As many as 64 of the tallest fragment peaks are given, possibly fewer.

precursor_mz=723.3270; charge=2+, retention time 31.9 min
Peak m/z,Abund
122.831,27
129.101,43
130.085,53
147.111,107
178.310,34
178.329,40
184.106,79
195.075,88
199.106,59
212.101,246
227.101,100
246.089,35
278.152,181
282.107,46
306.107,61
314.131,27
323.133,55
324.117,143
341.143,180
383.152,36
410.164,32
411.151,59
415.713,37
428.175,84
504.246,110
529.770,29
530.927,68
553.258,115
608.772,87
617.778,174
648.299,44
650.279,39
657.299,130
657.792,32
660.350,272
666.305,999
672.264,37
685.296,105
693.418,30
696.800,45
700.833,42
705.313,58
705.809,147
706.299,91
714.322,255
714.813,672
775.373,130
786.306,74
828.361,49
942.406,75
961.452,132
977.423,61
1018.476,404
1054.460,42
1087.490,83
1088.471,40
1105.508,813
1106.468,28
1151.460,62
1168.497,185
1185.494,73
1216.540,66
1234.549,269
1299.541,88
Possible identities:
  NPESGWDRPEMK (secure, 99%)
Mods: none
Calculated mass: 1444.6405 Da
Matched intensity: 85%
Backbone bonds with an ion: 10 of 11
Residues whose order the peaks leave open: P9-E10
Assignments: y11^2 = 666.305; y9 = 1105.508; parent-NH3^2 = 714.813; y8 = 1018.476; y5 = 660.350; y10 = 1234.549; parent-H2O^2 = 714.322; b2 = 212.101; b10 = 1168.497; y2 = 278.152; b3 = 341.143; y10^2 = 617.778; b3-NH3 = 324.117; y7 = 961.452; y6 = 775.373; y11-H2O^2 = 657.299; y9^2 = 553.258; y4 = 504.246; y1 = 147.111; internal-PE = 227.101; b2-NH3 = 195.075; b11 = 1299.541; y10-H2O^2 = 608.772; b4 = 428.175; y9-H2O = 1087.490; a2 = 184.106; b8 = 942.406; b7 = 786.306; y10-H2O = 1216.540; b10-NH3 = 1151.460; internal-PE-CO = 199.106; b4-NH3 = 411.151; b3-H2O = 323.133; y1-NH3 = 130.085; y1-H2O = 129.101; y9-NH3 = 1088.471; b11^2 = 650.279; internal-PESGWD = 672.264; y11-NH3^2 = 657.792; b4-H2O = 410.164; internal-PES = 314.131

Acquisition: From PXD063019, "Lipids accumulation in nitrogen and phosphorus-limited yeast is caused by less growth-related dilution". Organisms in this study: Yarrowia lipolytica and Rhodotorula toruloides. The sample: strain: IFO0880; material: cells; method: label-free data-dependent acquisition, Orbitrap Fusion Lumos. Enzyme used for proteolysis: trypsin. Method used for fragmentation: HCD.